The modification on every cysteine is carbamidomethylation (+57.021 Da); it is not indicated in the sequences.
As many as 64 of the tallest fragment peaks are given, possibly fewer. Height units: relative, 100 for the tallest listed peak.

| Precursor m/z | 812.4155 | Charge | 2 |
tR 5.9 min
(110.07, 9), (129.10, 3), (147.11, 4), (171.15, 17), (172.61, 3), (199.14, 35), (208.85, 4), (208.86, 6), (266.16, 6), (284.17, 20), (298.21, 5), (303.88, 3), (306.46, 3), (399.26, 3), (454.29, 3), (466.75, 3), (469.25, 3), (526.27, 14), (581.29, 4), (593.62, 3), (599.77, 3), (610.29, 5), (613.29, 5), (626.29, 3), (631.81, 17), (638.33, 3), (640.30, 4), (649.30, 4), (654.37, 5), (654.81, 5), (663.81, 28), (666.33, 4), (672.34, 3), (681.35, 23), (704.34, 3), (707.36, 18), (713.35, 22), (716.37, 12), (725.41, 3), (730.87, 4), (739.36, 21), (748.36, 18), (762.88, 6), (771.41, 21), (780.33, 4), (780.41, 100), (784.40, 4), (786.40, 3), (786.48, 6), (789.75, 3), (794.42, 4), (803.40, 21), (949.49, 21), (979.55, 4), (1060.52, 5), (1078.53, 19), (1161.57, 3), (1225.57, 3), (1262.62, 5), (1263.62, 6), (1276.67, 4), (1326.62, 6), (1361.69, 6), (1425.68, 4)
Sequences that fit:
1) VVVTM(ox)EHSAKGNAHK, 0.99
Mods: oxidation on M5; Mass error: -2.1 ppm; Bond coverage: 11 of 14; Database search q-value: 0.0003; Source protein: Succinyl-CoA:3-ketoacid coenzyme A transferase 1, mitochondrial (OXCT1, P55809); Protein's organism: Homo sapiens
Fragment ions:
(110.07, 9) <Imm-H>, (129.10, 3) <y1-H2O>, (147.11, 4) <y1>, (171.15, 17) <a2>, (172.61, 3) <?>, (199.14, 35) <b2>, (208.85, 4) <?>, (208.86, 6) <?>, (266.16, 6) <y2-H2O>, (284.17, 20) <y2>, (298.21, 5) <b3>, (303.88, 3) <?>, (306.46, 3) <?>, (399.26, 3) <b4>, (454.29, 3) <?>, (466.75, 3) <?>, (469.25, 3) <y4>, (526.27, 14) <y5>, (581.29, 4) <y11-CH4SO++>, (593.62, 3) <?>, (599.77, 3) <?>, (610.29, 5) <?>, (613.29, 5) <y11++>, (626.29, 3) <?>, (631.81, 17) <y12-CH4SO++>, (638.33, 3) <?>, (640.30, 4) <?>, (649.30, 4) <?>, (654.37, 5) <y6>, (654.81, 5) <y12-H2O++>, (663.81, 28) <y12++>, (666.33, 4) <?>, (672.34, 3) <?>, (681.35, 23) <y13-CH4SO++>, (704.34, 3) <y13-H2O++>, (707.36, 18) <?>, (713.35, 22) <y13++>, (716.37, 12) <?>, (725.41, 3) <?>, (730.87, 4) <?>, (739.36, 21) <b14++>, (748.36, 18) <?>, (762.88, 6) <y14++>, (771.41, 21) <?>, (780.33, 4) <?>, (780.41, 100) <precursor-CH4SO++>, (784.40, 4) <?>, (786.40, 3) <?>, (786.48, 6) <?>, (789.75, 3) <?>, (794.42, 4) <y8-H2O>, (803.40, 21) <precursor-H2O++>, (949.49, 21) <y9>, (979.55, 4) <?>, (1060.52, 5) <y10-H2O>, (1078.53, 19) <y10>, (1161.57, 3) <y11-CH4SO>, (1225.57, 3) <y11>, (1262.62, 5) <y12-CH4SO>, (1263.62, 6) <y12-CH4SO isotope>, (1276.67, 4) <b13-CH4SO>, (1326.62, 6) <y12>, (1361.69, 6) <y13-CH4SO>, (1425.68, 4) <y13>

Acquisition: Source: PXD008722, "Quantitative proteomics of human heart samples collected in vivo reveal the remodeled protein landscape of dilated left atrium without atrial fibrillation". Biological source: Homo sapiens. Experimental condition: material: right atrium biopsy; clinical group: mitral valve regurgitation; fraction: 12. Protease used: trypsin. Instrument: Q Exactive, HCD.